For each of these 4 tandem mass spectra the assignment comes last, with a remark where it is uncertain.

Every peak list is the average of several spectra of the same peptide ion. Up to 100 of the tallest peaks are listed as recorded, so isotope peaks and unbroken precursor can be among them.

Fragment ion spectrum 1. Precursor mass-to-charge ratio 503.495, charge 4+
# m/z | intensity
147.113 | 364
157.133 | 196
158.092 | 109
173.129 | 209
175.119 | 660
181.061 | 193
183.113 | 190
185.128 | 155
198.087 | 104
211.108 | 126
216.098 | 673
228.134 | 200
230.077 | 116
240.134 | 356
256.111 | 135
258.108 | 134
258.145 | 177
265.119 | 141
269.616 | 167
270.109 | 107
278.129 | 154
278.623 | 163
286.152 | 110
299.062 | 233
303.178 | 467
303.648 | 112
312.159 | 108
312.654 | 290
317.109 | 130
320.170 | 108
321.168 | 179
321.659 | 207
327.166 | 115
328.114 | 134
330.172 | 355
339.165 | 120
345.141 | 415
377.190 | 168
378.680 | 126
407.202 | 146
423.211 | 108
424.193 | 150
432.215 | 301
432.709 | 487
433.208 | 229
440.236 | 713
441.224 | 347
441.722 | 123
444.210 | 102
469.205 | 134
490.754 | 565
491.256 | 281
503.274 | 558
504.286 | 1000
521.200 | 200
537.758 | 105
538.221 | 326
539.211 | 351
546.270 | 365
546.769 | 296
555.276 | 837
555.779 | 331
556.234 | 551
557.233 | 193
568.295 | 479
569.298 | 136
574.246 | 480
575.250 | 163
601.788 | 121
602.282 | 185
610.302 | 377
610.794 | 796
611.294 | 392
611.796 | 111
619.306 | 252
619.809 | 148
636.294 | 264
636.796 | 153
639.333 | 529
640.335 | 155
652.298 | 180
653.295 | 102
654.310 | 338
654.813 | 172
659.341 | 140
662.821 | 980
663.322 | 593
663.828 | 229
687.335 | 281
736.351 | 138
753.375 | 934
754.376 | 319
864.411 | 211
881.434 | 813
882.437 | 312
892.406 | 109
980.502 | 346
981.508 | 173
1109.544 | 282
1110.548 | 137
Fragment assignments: 158.092 = y1-NH3 | 175.119 = y1 | 198.087 = internal SQ-H2O | 216.098 = internal SQ | 228.134 = internal VQ | 230.077 = internal NN(+0.98) | 240.134 = b2-H2O | 258.108 = internal QE | 258.145 = b2 | 278.623 = b5-H2O++ | 286.152 = y2-NH3 | 303.178 = y2 | 317.109 = internal NN(+0.98)S | 320.170 = y5++ | 345.141 = internal SQE | 377.190 = y6++ | 378.680 = b7-H2O++ | 423.211 = y3-NH3 | 432.709 = y7-NH3++ | 433.208 = y7-NH3++ isotope | 440.236 = y3 | 441.224 = y7++ | 441.722 = y7++ isotope | 444.210 = internal SQEV | 469.205 = b4-H2O | 490.754 = y8++ | 491.256 = y8++ isotope | 546.270 = y9-H2O++ | 546.769 = y9-H2O++ isotope | 555.276 = y9++ | 555.779 = y9++ isotope | 556.234 = b5-H2O | 557.233 = b5-H2O isotope | 568.295 = y4 | 569.298 = y4 isotope | 574.246 = b5 | 575.250 = b5 isotope | 610.302 = y10-H2O++ | 610.794 = y10-NH3++ | 611.294 = y10-NH3++ isotope | 611.796 = y10-NH3++ 2nd isotope | 619.306 = y10++ | 619.809 = y10++ isotope | 639.333 = y5 | 640.335 = y5 isotope | 654.310 = y11-NH3++ | 654.813 = y11-NH3++ isotope | 659.341 = a6 | 662.821 = y11++ | 663.322 = y11++ isotope | 663.828 = y11++ 2nd isotope | 687.335 = b6 | 736.351 = y6-NH3 | 753.375 = y6 | 754.376 = y6 isotope | 864.411 = y7-NH3 | 881.434 = y7 | 882.437 = y7 isotope | 980.502 = y8 | 981.508 = y8 isotope | 1109.544 = y9 | 1110.548 = y9 isotope
Best hit: EKNN(+0.98)SLSQEVQNAQHQR
Estimated probability: 55%
Alternative assignments: EKN(+0.98)NSLSQEVQNAQHQR (prob. 45%)

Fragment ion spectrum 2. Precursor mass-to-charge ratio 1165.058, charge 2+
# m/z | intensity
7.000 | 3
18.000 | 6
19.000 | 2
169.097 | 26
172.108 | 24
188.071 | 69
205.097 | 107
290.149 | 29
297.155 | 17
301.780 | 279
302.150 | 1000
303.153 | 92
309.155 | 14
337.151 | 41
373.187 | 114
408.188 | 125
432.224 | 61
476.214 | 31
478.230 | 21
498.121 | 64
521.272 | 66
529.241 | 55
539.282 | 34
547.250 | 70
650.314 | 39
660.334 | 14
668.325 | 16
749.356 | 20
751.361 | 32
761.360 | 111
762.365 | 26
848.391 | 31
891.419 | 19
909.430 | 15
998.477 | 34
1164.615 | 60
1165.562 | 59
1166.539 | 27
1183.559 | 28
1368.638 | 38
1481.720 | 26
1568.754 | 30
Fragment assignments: 169.097 = internal AP | 205.097 = y1 | 297.155 = internal PGAA | 302.150 = y2 | 303.153 = y2 isotope | 337.151 = b4-H2O | 373.187 = y3 | 408.188 = b5-H2O | 521.272 = b6-H2O | 539.282 = b6 | 650.314 = b7-H2O | 668.325 = b7 | 751.361 = b8-H2O | 761.360 = y7 | 762.365 = y7 isotope | 848.391 = y8 | 909.430 = b10-H2O | 998.477 = b11 | 1183.559 = b13 | 1368.638 = b15 | 1481.720 = b16 | 1568.754 = b17
Best hit: EPGAALETSAANAGQISPGYAAPW
Estimated probability: 90%
Backbone bonds with an ion: 10 of 23

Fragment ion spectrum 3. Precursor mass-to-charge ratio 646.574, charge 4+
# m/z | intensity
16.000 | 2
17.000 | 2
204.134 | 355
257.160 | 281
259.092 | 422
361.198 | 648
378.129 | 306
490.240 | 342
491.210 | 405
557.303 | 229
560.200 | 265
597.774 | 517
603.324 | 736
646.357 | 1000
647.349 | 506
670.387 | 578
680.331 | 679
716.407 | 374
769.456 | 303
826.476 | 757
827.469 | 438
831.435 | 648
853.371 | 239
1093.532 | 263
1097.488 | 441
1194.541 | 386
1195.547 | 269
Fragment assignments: 204.134 = y2 | 491.210 = y5 | 557.303 = b5 | 597.774 = y11++ | 670.387 = b6 | 769.456 = b7 | 826.476 = b8 | 827.469 = b8 isotope | 853.371 = y8 | 1097.488 = y10 | 1194.541 = y11 | 1195.547 = y11 isotope
Best hit: ERGTLLVGLEGTYPPFSFQGDDGK
Estimated probability: 90%
Backbone bonds with an ion: 9 of 23

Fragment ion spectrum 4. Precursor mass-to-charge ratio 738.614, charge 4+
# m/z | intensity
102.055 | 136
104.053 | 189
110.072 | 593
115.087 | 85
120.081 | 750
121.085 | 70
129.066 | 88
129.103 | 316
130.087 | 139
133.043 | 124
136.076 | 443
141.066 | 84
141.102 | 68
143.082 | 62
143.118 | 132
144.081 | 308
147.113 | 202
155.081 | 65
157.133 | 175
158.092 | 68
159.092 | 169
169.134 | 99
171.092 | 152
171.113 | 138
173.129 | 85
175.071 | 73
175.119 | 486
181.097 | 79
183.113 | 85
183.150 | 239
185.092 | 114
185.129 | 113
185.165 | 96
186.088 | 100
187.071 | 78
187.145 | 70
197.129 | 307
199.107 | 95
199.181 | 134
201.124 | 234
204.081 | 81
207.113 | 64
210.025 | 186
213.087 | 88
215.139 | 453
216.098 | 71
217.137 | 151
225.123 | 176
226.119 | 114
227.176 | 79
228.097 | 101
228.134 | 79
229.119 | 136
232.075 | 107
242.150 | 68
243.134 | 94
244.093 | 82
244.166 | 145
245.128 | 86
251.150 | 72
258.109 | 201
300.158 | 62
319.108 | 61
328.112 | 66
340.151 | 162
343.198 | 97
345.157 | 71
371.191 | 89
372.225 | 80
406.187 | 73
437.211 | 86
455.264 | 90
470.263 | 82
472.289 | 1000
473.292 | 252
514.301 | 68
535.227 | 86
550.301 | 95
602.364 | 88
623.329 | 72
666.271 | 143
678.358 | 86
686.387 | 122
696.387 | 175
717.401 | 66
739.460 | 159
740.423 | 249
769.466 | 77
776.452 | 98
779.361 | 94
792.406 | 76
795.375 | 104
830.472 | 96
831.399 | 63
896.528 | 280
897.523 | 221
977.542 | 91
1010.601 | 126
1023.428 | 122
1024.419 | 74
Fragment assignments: 102.055 = a1 | 110.072 = immonium H | 120.081 = immonium F | 121.085 = immonium F isotope | 133.043 = immonium C(cam) | 158.092 = y1-NH3 | 175.119 = y1 | 215.139 = a2 | 225.123 = b2-H2O | 228.134 = y4-NH3++ | 243.134 = b2 | 245.128 = y2-NH3 | 319.108 = internal SC(+57.02)A | 340.151 = b3-H2O | 345.157 = internal C(+57.02)AL | 455.264 = y4-NH3 | 472.289 = y4 | 473.292 = y4 isotope | 686.387 = y6 | 896.528 = y8 | 897.523 = y8 isotope
Best hit: ELDSC(+57.02)ALSPTINDHFAFHPIVDPLSR
Estimated probability: 60%
Alternative assignments: something else (prob. 40%)

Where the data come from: Species sampled: Escherichia coli. Peptides were fragmented with HCD.